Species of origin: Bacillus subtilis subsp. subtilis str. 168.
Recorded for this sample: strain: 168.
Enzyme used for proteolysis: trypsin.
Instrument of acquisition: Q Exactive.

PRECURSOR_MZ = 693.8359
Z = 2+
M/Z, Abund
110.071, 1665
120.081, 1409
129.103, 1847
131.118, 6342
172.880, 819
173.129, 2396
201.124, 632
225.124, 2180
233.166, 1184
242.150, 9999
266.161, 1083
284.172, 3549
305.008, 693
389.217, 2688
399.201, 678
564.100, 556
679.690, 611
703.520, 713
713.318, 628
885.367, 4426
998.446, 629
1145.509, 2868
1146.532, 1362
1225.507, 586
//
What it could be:
1) LQFIGDENADHK (99%)
Calculated mass: 1385.6575 Da
Intensity explained: 68%
Bond coverage: 6 of 11
Taxon: Bacillus subtilis
Fragment ions: y2 284.172, y3 399.201, y6 713.318, y8 885.367, y9 998.446, y10 1145.509, b2 242.150, b3 389.217, y1-H2O 129.103, y2-H2O 266.161, b2-NH3 225.124, H immonium 110.071, F immonium 120.081